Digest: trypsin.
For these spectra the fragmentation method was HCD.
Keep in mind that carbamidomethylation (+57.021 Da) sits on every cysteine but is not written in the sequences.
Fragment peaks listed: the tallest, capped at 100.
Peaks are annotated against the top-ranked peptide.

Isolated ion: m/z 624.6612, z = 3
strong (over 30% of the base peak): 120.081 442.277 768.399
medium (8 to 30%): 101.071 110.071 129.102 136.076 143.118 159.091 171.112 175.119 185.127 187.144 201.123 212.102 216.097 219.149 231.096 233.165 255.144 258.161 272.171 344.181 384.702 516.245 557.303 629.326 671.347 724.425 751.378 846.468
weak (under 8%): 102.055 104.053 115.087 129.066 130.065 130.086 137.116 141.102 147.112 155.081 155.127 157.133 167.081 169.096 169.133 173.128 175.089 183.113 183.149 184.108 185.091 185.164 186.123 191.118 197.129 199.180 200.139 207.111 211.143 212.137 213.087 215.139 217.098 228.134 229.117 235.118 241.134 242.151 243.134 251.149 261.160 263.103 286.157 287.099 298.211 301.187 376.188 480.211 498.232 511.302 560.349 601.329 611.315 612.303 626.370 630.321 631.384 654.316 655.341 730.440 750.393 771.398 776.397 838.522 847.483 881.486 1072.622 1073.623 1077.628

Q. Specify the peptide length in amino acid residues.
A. Length: 16 residues.

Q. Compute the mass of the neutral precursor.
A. That works out to 1870.962 Da: (m/z − 1.00728) × 3.

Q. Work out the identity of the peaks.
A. y1 +R 175.119; y2 +P 272.171; y4 +GL 442.277; y5 +N[+0.9840] 557.303; y6 +N 671.347; y7 +P 768.399; y7²⁺ 384.702; y8 +I 881.486; b2 +WV 286.157; b4 +TE 516.245; b5 +I 629.326; b6 +F 776.397; y2-NH3 255.144; y6-NH3 654.316; y7-NH3 751.378; y7-NH3²⁺ 376.188; b4-H2O 498.232; b5-H2O 611.315; a2 258.161; a5 601.329; int GL-CO 143.118; int GL 171.112; int VT-CO 173.128; int VT-H2O 183.113; int IP-CO 183.149; int PN-CO 184.108; int VT 201.123; int IP 211.143; int PN 212.102; int TE-H2O 213.087; int EI-CO 215.139; int SQ 216.097; int TE 231.096; int IF-CO 233.165; int QI 242.151; int EI 243.134; int IF 261.160; int NN[+0.9840]G 287.099; int TEI 344.181; Imm-Q 101.071; Imm-E 102.055; Imm-F 120.081; Imm-W 159.091

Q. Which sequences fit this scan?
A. WVTEIFSQIPNN[+0.9840]GLPR - very strong, 99%

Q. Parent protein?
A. Nardilysin (NRDC, O43847), residues 395 to 410.

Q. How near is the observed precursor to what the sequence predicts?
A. From the calculated m/z, 624.6599, an error of +2.1 ppm follows.